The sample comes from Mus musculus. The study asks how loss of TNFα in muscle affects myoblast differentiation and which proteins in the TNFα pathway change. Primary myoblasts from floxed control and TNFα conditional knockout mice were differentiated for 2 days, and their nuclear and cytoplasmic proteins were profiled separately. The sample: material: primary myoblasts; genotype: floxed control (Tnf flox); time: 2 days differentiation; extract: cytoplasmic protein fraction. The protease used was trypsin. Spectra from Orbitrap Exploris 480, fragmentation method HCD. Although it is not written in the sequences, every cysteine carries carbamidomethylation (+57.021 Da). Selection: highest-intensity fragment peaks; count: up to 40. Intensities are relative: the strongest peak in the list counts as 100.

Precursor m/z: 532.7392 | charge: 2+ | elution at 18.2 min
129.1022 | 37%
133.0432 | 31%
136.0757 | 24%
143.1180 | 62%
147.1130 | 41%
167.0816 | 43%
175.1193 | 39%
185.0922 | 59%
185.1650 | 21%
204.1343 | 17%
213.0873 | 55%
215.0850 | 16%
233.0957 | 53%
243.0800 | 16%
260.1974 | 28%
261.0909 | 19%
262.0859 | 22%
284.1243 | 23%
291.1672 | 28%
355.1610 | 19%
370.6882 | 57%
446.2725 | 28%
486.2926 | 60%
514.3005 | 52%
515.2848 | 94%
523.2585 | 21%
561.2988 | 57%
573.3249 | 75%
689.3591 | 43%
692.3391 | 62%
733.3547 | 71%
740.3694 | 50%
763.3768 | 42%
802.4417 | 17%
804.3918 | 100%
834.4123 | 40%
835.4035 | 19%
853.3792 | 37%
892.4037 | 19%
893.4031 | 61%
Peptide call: EMACSPELK
Probability: 90%
Modifications: only the fixed ones
Molecular formula: C43H73N11O16S2
Monoisotopic mass: 1063.4678 Da
Error: -3.7 ppm
Share of listed intensity explained: 32%
Cleavages seen: 6 of 8
Source protein: TBC1 domain family member 2B (Tbc1d2b, Q3U0J8)
Protein positions: 650-658
Order taken from the database: E1-M2, P6-E7
Peaks accounted for: 129.1022 is y1-H2O; 133.0432 is immonium C(cam); 147.1130 is y1; 233.0957 is a2; 243.0800 is b2-H2O; 260.1974 is y2; 261.0909 is b2; 486.2926 is y4; 573.3249 is y5; 733.3547 is y6; 804.3918 is y7